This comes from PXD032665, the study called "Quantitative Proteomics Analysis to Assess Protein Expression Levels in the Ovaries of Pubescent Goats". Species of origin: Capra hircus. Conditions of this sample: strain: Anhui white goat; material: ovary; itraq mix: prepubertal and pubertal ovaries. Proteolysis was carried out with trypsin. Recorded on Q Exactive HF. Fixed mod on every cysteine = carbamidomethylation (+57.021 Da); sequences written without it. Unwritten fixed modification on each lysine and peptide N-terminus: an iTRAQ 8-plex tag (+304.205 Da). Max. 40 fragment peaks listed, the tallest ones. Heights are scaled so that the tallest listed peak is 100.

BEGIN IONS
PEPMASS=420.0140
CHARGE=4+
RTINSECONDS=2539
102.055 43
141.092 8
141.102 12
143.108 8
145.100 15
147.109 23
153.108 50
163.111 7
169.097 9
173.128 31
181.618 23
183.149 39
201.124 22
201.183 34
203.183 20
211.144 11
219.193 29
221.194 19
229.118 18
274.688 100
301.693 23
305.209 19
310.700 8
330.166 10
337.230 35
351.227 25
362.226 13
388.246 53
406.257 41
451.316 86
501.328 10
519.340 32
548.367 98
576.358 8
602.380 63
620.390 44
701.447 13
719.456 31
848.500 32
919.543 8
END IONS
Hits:
  TLTVEAPLPK	0.99
Formula: C63[13C]14H133N17[15N]2O21; Calculated mass: 1676.0334 Da; Mass error: -3.9 ppm; Share of listed intensity explained: 61%; Backbone bonds with an ion: 8 of 9; Neutral mass: 1676.027 Da; Peptide ends: one end was not made by the enzyme; Stretches of unproven order: P7-L8
Annotation:
| m/z | ion |
|---|---|
| 451.316 | y1 |
| 548.367 | y2 |
| 274.688 | y2++ |
| 406.257 | b1 |
| 519.340 | b2 |
| 620.390 | b3 |
| 719.456 | b4 |
| 848.500 | b5 |
| 919.543 | b6 |
| 501.328 | b2-H2O |
| 602.380 | b3-H2O |
| 701.447 | b4-H2O |
| 141.102 | internal AP-CO |
| 169.097 | internal AP |
| 183.149 | internal PL-CO |
| 211.144 | internal PL |
| 229.118 | internal VE |
| 330.166 | internal TVE |
| 102.055 | imm(E) |
| 305.209 | tag ion |